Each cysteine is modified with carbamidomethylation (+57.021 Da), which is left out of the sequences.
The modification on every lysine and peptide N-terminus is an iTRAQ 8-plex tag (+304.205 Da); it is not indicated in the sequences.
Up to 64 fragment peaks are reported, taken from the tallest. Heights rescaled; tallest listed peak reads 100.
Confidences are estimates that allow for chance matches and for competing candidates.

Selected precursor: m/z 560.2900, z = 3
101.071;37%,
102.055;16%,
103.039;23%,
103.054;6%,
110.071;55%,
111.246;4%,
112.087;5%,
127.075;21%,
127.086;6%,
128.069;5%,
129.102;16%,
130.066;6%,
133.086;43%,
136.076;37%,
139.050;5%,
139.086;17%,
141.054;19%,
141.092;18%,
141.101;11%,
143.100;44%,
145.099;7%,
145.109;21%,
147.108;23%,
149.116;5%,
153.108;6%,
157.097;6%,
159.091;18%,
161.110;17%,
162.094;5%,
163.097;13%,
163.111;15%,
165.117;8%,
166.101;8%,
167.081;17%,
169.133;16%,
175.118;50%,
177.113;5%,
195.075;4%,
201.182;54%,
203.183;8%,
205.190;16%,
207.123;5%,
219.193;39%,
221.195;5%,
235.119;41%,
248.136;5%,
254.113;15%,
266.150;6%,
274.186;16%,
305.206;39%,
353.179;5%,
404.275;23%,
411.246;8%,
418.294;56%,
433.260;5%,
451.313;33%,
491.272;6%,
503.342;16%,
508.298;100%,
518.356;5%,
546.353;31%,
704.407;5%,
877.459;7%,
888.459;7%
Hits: {"LQFDS[Phospho]PVPHVR": 0.99}
PTMs: phosphorylation on S5; Error: -3.9 ppm; Bonds covered: 6 of 10; Protein match: Pyruvate kinase (Pyk, O62619); Residues: 36-46; Species: Drosophila melanogaster; Order taken from the database: F3-V7
Annotated peaks: {"175.118": "y1", "274.186": "y2", "411.246": "y3", "508.298": "y4", "418.294": "b1", "546.353": "b2", "491.272": "y4-NH3", "888.459": "y8-H3PO4", "518.356": "a2", "101.071": "immonium Q", "110.071": "immonium H", "112.087": "immonium R-NH3"}

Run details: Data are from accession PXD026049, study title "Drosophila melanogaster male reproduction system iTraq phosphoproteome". Source species: Drosophila melanogaster. Conditions of this sample: material: male reproductive system (testis, accessory gland, ejaculatory duct, ejaculatory bulb); extract: TiO2 phosphopeptide enrichment; mixed conditions: Wolbachia wMel-infected and uninfected males, 3 replicates each. For digestion, trypsin was used. Recorded with HCD fragmentation (instrument: Q Exactive HF).